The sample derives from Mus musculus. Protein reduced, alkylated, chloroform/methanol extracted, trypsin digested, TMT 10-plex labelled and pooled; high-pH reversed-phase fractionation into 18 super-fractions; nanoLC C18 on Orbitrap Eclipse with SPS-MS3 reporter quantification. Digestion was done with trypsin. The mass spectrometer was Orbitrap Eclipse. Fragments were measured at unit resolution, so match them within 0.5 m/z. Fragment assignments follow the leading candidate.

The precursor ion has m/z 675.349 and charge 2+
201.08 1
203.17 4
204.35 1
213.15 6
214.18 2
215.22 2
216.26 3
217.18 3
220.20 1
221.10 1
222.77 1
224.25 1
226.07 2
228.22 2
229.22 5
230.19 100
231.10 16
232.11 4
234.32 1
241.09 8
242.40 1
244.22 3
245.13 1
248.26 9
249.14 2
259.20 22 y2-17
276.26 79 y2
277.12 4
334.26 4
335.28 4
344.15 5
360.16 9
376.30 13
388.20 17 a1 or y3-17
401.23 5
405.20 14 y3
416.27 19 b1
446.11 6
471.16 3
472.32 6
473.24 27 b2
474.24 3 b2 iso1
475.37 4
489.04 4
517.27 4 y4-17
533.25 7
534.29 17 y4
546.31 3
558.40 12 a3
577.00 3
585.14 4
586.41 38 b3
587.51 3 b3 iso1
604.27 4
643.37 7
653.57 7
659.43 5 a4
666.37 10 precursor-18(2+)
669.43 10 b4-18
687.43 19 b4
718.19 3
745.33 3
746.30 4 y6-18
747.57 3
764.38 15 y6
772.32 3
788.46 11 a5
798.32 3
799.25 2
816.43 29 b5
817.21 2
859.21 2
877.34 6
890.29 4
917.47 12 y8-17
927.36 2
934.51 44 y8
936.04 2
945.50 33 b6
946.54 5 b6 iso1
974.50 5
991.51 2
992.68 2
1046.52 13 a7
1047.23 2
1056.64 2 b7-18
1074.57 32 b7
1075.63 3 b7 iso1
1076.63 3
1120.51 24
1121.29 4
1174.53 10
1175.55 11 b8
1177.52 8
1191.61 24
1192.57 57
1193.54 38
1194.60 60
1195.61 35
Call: [TMT6plex]-WGITEEETR - confident, 99%
Modifications: a TMT 6/10/11-plex tag on the N-terminus | Molecular formula: C56[13C]4H93N14[15N]O20 | Cleavages seen: 8 of 8 | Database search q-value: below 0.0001 | From protein: Telomerase protein component 1 (Tep1, P97499) | Organism: Mus musculus | Precursor neutral mass: 1348.683 Da | Residues whose order the peaks leave open: none